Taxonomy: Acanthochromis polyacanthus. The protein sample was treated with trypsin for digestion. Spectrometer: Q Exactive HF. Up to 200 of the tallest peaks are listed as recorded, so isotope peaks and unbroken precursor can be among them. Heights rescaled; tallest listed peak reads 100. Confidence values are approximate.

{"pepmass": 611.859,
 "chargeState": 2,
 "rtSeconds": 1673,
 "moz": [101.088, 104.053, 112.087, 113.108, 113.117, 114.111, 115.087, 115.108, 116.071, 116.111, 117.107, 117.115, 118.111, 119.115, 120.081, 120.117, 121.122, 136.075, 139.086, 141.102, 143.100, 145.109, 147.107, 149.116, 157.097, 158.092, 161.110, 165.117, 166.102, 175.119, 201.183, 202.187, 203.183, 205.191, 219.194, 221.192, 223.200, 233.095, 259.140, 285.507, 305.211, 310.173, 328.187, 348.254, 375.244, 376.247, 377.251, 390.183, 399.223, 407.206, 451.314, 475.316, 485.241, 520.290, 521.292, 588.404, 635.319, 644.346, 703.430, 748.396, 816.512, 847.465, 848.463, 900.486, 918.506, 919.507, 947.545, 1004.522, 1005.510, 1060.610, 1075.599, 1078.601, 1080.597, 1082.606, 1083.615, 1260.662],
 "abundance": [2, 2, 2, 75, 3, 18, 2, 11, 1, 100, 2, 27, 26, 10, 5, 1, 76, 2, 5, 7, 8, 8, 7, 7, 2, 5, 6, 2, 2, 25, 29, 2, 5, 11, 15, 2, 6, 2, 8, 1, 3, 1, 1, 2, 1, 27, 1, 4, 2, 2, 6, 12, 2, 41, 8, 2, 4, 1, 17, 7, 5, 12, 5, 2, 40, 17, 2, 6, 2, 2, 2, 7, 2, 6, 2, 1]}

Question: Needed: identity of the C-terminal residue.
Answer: Arginine, written R.

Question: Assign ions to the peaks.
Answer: 116.111: reporter, 121.122: reporter, 113.108: reporter, 520.290: y4, 376.247: b1, 117.115: reporter, 118.111: reporter, 175.119: y1, 114.111: reporter, 703.430: b4, 847.465: y7, 475.316: b2, 115.108: reporter, 119.115: reporter, 259.140: y2-NH3, 521.292: y4+i, 748.396: y6, 848.463: y7+i, 158.092: y1-NH3, 816.512: b5, 635.319: y5, 390.183: y3-NH3, 113.117: reporter, 305.211: tag ion, 112.087: immonium R-NH3, 407.206: y3, 104.053: immonium M, 348.254: a1, 588.404: b3, 947.545: b6, 117.107: reporter, 233.095: internal MT, 377.251: b1+i, 328.187: internal VLD, 120.117: reporter

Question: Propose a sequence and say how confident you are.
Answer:
1. (itraq8)-AVLDIMTR (very strong)

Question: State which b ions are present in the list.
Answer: b1, b2, b3, b4, b5 and b6.

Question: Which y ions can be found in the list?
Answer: y1, y3, y4, y5, y6 and y7.

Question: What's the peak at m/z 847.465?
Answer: The ion observed at m/z 847.465 is y7. It represents the last 7 residues (VLDIMTR), charge 1+.